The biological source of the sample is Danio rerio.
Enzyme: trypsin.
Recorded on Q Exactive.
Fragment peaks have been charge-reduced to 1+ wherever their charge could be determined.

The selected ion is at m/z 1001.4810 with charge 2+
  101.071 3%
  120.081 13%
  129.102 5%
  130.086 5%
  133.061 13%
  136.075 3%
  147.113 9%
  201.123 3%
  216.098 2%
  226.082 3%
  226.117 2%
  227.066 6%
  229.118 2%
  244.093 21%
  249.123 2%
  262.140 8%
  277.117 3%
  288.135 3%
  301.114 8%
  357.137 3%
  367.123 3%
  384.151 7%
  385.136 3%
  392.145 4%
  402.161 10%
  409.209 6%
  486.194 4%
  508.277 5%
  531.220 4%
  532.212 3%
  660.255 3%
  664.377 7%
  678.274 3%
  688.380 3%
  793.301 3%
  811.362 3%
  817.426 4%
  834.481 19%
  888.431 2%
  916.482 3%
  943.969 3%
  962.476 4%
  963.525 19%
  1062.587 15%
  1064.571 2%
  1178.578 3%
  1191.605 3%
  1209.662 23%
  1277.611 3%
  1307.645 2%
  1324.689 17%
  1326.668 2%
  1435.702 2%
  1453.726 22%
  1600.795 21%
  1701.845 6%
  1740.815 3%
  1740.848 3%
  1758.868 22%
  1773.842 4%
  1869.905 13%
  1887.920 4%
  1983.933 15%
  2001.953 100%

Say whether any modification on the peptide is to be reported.
No modifications to list.

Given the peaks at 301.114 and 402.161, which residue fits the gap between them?
Difference 101.047, in line with threonine (T) (residue mass 101.048).

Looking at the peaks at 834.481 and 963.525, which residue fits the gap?
Gap: 129.044 | Match: glutamate (E) | Residue mass: 129.043

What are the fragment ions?
147.113,y1
262.140,y2
409.209,y3
508.277,y4
664.377,y5
834.481,y7
963.525,y8
1062.587,y9
1209.662,y10
1324.689,y11
1453.726,y12
1600.795,y13
1701.845,y14
1758.868,y15
943.969,y16^2
244.093,b2
301.114,b3
402.161,b4
678.274,b6
793.301,b7
1740.815,b15
129.102,y1-H2O
130.086,y1-NH3
1740.848,y15-H2O
1869.905,y16-NH3
226.082,b2-H2O
227.066,b2-NH3
384.151,b4-H2O
385.136,b4-NH3
531.220,b5-H2O
660.255,b6-H2O
216.098,a2
2001.953,precursor
201.123,int VE-CO
229.118,int VE
249.123,int TF
277.117,int FE
392.145,int FED
101.071,Q immonium
120.081,F immonium

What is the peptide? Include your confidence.
DQGTFEDFVEGLRVFDK (confidence 99%)